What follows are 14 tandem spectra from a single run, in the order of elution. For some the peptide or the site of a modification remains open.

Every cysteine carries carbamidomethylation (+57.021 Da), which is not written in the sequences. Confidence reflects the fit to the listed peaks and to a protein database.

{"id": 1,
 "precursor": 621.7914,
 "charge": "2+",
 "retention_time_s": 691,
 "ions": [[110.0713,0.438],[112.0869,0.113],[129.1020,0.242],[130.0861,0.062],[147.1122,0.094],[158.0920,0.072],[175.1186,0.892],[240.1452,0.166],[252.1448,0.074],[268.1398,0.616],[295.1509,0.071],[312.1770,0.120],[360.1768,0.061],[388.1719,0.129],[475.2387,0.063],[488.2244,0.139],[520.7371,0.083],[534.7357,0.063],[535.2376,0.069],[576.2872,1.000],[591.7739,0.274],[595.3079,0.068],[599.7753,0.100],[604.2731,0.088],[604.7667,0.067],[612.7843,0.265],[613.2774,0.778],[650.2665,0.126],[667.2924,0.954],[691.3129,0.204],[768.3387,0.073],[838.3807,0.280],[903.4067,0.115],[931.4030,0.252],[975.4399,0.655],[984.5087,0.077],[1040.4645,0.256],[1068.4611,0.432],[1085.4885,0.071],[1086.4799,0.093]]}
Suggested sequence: (-17.03)-QRHFDTYHR
Confidence: very high, 99%
Fragment annotation:
110.0713: imm(H)
112.0869: imm(R-NH3)
158.0920: y1-NH3
175.1186: y1
240.1452: a2
268.1398: b2
295.1509: y2-NH3
312.1770: y2
388.1719: b3-NH3
475.2387: y3
488.2244: y7++
534.7357: b8++
535.2376: b4-NH3
576.2872: y4
612.7843: parent-H2O++
613.2774: parent-NH3++
650.2665: b5-NH3
667.2924: b5
691.3129: y5
768.3387: b6
838.3807: y6
903.4067: a7
931.4030: b7
975.4399: y7
1040.4645: a8
1068.4611: b8

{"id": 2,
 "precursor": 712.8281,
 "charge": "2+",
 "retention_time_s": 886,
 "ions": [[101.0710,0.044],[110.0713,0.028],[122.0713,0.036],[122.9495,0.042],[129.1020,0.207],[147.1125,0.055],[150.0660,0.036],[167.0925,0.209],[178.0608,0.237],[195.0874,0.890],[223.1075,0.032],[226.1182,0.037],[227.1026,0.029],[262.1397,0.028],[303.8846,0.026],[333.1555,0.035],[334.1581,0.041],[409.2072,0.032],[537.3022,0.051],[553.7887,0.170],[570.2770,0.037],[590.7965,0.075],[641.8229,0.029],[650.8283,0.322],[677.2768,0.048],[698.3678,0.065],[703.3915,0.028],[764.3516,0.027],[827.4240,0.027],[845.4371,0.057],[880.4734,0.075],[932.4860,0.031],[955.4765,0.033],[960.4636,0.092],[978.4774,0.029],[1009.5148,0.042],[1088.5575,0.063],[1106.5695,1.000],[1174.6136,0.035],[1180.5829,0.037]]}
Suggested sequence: no reliable match

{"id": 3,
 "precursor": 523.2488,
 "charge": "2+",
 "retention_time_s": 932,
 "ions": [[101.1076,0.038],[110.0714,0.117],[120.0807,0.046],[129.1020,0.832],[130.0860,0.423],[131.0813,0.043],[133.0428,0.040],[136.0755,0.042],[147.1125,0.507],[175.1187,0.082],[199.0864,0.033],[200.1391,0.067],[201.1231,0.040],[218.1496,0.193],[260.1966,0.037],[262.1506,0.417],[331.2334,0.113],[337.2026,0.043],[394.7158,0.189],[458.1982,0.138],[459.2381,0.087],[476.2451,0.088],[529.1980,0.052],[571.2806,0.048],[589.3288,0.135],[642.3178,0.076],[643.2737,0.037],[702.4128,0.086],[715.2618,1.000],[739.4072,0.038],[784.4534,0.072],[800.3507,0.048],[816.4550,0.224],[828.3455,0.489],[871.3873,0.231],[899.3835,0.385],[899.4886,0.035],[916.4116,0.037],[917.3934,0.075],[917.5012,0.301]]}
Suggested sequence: none found

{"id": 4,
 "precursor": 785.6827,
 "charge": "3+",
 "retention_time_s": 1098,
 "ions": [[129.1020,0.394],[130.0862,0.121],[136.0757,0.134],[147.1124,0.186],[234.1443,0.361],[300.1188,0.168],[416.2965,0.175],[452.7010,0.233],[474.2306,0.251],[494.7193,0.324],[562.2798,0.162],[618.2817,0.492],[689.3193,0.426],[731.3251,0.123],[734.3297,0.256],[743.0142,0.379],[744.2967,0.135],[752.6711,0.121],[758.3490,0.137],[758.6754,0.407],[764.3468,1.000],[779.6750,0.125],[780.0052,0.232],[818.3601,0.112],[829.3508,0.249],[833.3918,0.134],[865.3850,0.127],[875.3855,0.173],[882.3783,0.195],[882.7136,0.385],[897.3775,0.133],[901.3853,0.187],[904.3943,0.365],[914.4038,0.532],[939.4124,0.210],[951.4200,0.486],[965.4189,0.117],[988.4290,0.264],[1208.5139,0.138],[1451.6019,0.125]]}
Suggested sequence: unassigned

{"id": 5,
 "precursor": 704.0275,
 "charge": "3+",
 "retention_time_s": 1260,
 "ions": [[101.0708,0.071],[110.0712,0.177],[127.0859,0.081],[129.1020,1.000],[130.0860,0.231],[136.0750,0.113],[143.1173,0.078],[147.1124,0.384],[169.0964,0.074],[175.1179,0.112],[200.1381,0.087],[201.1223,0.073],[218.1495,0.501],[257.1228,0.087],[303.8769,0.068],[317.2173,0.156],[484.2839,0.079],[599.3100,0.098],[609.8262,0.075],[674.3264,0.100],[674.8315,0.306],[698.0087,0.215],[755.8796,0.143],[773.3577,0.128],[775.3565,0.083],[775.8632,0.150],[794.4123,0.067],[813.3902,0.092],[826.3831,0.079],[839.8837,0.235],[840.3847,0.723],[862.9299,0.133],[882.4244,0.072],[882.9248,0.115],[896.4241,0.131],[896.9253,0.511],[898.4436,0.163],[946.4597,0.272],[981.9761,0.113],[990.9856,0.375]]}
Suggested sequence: no reliable match

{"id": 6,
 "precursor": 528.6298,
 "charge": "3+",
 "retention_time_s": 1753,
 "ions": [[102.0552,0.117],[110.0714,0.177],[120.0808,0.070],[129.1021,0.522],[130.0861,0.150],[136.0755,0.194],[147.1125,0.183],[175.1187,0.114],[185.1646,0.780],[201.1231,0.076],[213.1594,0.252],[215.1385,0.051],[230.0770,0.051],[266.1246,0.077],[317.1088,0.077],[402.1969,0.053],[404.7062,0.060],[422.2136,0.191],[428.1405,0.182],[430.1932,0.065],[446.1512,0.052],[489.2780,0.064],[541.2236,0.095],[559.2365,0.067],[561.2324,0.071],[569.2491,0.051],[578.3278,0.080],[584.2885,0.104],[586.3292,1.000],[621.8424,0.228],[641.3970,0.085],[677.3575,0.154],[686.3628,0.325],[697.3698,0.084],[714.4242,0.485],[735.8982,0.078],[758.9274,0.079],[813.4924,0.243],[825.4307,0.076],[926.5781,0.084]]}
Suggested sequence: no peptide assigned

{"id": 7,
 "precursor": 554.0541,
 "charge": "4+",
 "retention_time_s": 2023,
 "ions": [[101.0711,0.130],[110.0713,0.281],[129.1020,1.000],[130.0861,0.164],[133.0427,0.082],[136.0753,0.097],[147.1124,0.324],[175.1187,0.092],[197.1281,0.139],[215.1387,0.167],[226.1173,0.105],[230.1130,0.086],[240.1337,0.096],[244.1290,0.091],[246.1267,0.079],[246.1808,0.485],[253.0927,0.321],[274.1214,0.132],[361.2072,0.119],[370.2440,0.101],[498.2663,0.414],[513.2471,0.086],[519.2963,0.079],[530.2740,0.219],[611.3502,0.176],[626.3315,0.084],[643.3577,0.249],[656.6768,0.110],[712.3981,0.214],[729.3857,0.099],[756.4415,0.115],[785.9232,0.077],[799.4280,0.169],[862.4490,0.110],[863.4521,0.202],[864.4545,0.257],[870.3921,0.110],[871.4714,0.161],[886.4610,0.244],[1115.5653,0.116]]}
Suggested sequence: KQICILDKVTQSSTIHDVK
Confidence: very high, 99%
Fragment annotation:
101.0711: imm(Q)
110.0713: imm(H)
129.1020: y1-H2O
130.0861: y1-NH3
133.0427: imm(C(cam))
147.1124: y1
197.1281: int(TI-H2O)
215.1387: int(TI)
230.1130: int(TQ)
240.1337: b2-NH3
244.1290: int(DK)
246.1267: int(IC-CO)
246.1808: y2
253.0927: int(HD)
274.1214: int(IC)
361.2072: y3
370.2440: b3
498.2663: y4
513.2471: b4-NH3
530.2740: b4
611.3502: y5
626.3315: b5-NH3
643.3577: b5
656.6768: b17+++
712.3981: y6
729.3857: y13++
756.4415: b6
785.9232: y14++
799.4280: y7
871.4714: b7
886.4610: y8
1115.5653: y10

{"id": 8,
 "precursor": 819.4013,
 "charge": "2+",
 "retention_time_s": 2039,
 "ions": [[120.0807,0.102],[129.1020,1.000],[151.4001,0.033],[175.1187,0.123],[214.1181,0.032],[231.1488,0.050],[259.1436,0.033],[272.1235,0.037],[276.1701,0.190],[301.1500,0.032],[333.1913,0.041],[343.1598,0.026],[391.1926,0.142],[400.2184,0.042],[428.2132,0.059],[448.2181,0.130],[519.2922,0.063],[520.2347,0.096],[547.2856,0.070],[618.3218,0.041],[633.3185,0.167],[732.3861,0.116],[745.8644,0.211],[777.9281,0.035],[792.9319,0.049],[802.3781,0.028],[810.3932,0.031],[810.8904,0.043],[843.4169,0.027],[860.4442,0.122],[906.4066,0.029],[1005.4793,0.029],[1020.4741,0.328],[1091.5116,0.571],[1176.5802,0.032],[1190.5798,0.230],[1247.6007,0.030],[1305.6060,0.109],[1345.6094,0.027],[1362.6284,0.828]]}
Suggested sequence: FKGDVACQVLESER
Confidence: very high, 99%
Fragment annotation:
120.0807: imm(F)
175.1187: y1
259.1436: b2-NH3
272.1235: int(GDV)
276.1701: b2
301.1500: int(KGD)
333.1913: b3
343.1598: int(GDVA)
391.1926: y3
400.2184: int(KGDV)
448.2181: b4
519.2922: a5
520.2347: y4
547.2856: b5
618.3218: b6
633.3185: y5
732.3861: y6
745.8644: y13++
810.3932: parent-H2O++
810.8904: parent-NH3++
843.4169: y7-NH3
860.4442: y7
906.4066: b8
1005.4793: b9
1020.4741: y8
1091.5116: y9
1190.5798: y10
1247.6007: b11
1305.6060: y11
1345.6094: y12-NH3
1362.6284: y12

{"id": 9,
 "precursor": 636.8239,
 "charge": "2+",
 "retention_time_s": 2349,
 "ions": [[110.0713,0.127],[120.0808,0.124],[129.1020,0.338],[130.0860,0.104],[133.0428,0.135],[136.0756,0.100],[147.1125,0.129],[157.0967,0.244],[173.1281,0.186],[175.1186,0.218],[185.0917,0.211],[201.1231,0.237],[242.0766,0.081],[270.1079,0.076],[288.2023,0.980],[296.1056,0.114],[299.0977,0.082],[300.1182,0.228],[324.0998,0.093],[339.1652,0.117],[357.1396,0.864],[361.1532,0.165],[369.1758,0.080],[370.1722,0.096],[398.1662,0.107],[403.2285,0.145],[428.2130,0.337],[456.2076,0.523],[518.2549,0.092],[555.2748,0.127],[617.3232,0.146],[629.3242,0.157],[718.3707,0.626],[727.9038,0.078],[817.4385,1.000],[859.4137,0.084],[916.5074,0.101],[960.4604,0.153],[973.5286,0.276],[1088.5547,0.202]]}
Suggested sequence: no peptide assigned

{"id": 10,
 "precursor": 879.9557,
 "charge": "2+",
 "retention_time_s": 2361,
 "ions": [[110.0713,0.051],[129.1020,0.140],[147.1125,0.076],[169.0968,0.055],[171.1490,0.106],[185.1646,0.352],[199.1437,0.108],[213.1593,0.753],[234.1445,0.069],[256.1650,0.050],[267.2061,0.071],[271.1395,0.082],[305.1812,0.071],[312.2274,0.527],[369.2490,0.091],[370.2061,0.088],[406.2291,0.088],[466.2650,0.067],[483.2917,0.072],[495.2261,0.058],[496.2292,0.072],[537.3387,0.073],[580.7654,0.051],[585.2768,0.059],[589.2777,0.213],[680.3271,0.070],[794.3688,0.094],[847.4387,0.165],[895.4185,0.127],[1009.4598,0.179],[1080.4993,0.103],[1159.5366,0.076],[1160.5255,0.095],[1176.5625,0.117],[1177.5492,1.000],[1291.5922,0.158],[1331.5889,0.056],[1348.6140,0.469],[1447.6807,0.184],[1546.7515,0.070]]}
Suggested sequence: unassigned

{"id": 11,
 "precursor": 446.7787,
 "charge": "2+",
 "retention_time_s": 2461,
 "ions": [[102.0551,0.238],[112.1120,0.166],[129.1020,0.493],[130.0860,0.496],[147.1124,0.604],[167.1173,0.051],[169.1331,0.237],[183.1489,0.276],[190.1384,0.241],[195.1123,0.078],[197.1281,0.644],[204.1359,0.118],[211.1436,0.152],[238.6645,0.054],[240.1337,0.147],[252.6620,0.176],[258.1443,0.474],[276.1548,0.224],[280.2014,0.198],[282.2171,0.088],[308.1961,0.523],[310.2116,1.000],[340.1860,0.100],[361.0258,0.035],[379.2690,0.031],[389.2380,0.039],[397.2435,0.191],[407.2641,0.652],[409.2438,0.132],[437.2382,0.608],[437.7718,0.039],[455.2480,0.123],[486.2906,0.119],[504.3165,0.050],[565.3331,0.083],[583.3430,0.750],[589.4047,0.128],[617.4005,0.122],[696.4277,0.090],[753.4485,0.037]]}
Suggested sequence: VYLKLEK
Confidence: low, 40%
Fragment annotation:
102.0551: imm(E)
129.1020: y1-H2O
130.0860: y1-NH3
147.1124: y1
252.6620: b4++
258.1443: y2-H2O
276.1548: y2
389.2380: y3
397.2435: y6++
437.7718: parent-H2O++
504.3165: b4
589.4047: a5
617.4005: b5

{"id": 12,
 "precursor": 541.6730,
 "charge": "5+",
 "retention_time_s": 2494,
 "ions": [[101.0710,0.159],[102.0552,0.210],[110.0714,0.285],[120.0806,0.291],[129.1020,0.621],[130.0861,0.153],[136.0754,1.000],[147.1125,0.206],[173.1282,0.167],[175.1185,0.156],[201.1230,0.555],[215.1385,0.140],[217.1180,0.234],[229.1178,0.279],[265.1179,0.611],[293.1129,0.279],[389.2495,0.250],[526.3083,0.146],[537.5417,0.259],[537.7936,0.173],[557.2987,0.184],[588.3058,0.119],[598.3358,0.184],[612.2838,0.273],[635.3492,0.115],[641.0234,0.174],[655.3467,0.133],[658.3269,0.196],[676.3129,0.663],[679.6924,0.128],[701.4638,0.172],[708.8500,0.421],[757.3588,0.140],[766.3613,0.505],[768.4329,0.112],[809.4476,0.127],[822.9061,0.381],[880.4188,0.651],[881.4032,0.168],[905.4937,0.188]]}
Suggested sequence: unknown

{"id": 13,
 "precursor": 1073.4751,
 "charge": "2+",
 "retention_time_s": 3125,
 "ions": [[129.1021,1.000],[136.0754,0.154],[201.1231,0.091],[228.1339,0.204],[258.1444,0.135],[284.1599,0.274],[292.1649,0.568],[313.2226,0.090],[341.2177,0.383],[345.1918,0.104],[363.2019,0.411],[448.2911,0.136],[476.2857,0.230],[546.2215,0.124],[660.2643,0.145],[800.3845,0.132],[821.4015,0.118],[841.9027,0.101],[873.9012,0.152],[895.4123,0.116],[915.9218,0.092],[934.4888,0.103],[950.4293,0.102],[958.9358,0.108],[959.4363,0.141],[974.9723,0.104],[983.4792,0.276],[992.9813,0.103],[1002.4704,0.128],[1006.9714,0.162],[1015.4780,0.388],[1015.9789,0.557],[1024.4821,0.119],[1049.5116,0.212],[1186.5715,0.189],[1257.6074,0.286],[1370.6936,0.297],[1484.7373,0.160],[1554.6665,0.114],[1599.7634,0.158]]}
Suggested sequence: no confident match

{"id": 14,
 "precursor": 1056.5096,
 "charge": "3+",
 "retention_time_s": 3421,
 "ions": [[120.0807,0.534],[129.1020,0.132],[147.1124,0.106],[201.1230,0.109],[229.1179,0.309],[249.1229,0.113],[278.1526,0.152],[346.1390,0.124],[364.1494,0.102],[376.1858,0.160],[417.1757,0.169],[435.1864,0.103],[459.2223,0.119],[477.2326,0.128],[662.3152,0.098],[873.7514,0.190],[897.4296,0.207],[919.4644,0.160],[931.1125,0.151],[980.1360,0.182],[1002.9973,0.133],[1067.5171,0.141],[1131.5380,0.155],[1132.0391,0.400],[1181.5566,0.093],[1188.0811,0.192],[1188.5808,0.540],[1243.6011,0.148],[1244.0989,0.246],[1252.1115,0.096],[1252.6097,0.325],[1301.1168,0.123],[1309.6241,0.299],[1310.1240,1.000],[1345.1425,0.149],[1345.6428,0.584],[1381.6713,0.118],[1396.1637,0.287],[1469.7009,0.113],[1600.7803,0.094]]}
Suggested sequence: none found

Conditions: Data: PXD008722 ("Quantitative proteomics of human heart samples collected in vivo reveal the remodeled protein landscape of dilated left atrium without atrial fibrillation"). Source organism: Homo sapiens. The sample: material: right atrium biopsy; clinical group: mitral valve regurgitation; fraction: 3. The digest was prepared with trypsin. Instrument and fragmentation method: Q Exactive, HCD.